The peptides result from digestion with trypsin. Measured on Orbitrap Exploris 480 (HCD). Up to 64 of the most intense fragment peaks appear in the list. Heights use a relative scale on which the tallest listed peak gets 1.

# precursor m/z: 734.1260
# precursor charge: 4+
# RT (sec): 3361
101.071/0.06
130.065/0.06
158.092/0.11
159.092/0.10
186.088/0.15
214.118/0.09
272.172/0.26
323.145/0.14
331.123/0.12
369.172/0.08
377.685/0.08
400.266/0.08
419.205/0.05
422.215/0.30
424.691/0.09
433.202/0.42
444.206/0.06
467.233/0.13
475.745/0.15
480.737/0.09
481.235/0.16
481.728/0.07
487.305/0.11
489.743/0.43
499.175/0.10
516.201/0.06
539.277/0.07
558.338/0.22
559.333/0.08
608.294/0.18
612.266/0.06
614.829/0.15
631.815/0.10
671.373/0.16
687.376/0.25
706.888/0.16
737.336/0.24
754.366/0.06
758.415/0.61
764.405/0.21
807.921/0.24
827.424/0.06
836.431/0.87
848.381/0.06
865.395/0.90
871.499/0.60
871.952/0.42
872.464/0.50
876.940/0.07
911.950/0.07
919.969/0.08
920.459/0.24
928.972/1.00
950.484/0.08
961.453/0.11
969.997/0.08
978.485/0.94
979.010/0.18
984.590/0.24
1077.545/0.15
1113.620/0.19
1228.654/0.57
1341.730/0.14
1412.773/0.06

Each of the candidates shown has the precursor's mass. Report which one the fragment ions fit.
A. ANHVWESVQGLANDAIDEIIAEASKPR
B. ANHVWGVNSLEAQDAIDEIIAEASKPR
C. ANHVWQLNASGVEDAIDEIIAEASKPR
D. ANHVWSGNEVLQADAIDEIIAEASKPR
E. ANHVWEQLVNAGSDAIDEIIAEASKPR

Final answer: E, ANHVWEQLVNAGSDAIDEIIAEASKPR. Matched b and y ion counts: 23 for A, 21 for B, 22 for C, 21 for D and 33 for E.

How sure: 99%
Peak identities:
m/z 101.07: immonium Q
m/z 158.09: a2
m/z 159.09: immonium W
m/z 186.09: b2
m/z 214.12: internal VN
m/z 272.17: y2
m/z 323.15: b3
m/z 331.12: internal AGSD
m/z 369.17: b6^2
m/z 400.27: y3
m/z 422.22: b4
m/z 424.69: b7-17^2
m/z 433.20: b7^2
m/z 480.74: b8-18^2
m/z 481.24: b8-17^2
m/z 489.74: b8^2
m/z 539.28: b9^2
m/z 558.34: y5
m/z 608.29: b5
m/z 614.83: y11^2
m/z 631.82: b11^2
m/z 671.37: y12^2
m/z 687.38: y6
m/z 706.89: y13^2
m/z 737.34: b6
m/z 758.42: y7
m/z 764.41: y14^2
m/z 807.92: y15^2
m/z 827.42: y16-18^2
m/z 836.43: y16^2
m/z 865.40: b7
m/z 871.50: y8
m/z 871.95: y17^2
m/z 919.97: y18-18^2
m/z 920.46: b26^3
m/z 928.97: y18^2
m/z 950.48: a8
m/z 961.45: b8-17
m/z 970.00: y19-17^2
m/z 978.49: b8
m/z 984.59: y9
m/z 1077.55: b9
m/z 1113.62: y10
m/z 1228.65: y11
m/z 1341.73: y12
m/z 1412.77: y13